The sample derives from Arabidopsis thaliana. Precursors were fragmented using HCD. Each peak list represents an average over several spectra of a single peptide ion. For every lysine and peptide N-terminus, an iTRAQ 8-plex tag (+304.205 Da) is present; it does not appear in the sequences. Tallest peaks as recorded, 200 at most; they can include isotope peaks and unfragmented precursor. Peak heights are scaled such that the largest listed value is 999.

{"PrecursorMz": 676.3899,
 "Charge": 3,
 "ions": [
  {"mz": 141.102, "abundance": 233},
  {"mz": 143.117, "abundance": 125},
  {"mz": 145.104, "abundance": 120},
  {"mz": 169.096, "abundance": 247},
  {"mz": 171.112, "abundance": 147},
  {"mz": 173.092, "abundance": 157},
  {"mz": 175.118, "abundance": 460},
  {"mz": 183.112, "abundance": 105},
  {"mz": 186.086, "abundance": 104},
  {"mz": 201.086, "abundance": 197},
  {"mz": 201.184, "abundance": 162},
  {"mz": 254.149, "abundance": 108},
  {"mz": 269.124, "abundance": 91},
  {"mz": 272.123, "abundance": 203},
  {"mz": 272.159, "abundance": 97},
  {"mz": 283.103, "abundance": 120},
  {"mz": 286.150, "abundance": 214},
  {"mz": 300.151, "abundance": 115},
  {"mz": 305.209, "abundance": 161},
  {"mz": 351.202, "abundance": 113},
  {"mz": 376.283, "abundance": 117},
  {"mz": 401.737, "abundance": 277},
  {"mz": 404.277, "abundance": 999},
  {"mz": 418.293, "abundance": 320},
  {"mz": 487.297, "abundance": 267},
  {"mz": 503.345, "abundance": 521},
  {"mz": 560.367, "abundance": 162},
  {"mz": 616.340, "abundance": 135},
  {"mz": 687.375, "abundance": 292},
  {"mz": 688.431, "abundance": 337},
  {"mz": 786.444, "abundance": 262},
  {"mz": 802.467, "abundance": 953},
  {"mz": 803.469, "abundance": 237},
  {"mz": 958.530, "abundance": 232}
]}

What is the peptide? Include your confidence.
VVGQNPAVTAVAEAIQR
P(correct): 99%

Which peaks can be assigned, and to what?
141.102 internal PA-CO, 143.117 internal AV-CO, 169.096 internal PA, 171.112 internal AV, 173.092 internal TA, 175.118 y1, 186.086 internal GQ, 201.086 internal AE, 254.149 internal AVT-H2O, 272.123 internal AEA, 272.159 internal AVT, 286.150 y2-NH3, 300.151 internal VAE, 305.209 tag ion, 376.283 a1, 404.277 b1, 487.297 y4, 503.345 b2, 560.367 b3, 616.340 y5, 687.375 y6, 688.431 b4, 786.444 y7, 802.467 b5, 803.469 b5 iso1, 958.530 y9

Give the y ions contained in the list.
y1, y4, y5, y6, y7 and y9.

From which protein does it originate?
Chaperone protein ClpB3, chloroplastic (CLPB3, Q9LF37), residues 650 to 666.

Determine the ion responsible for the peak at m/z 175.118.
You are looking at y1 at m/z 175.118, which corresponds to the last residue (R), charge 1+.

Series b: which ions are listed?
b1, b2, b3, b4 and b5.